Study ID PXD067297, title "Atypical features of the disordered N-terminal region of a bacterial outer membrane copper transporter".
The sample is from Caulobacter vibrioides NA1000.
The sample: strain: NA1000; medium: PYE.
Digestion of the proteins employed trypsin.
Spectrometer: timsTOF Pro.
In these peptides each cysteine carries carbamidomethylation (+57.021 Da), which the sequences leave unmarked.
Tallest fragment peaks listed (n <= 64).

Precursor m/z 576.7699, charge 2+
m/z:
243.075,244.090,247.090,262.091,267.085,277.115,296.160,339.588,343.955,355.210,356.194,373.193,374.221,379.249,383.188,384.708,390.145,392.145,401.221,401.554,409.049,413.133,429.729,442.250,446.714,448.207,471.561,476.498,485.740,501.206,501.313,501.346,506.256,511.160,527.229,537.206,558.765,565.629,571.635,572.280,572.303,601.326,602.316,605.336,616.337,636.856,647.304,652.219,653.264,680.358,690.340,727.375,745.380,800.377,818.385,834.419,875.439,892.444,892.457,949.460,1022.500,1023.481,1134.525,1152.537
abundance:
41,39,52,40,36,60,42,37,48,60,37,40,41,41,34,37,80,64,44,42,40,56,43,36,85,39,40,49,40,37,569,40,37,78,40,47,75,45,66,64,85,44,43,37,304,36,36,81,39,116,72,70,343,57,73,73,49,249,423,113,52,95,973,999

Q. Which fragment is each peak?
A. y4+ 501.313 | y5+ +D 616.337 | y6+ +E 745.380 | y6++ 373.193 | y7+ +F 892.457 | y8+ +M 1023.481 | b4+ 537.206 | b5+ +D 652.219 | y6-H2O+ 727.375 | y7-NH3+ 875.439 | b2-H2O+ 243.075 | b3-H2O+ 390.145 | int FED 392.145

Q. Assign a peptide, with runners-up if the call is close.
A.
* EMFEDPTRK	firm

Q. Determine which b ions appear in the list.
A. b4 and b5.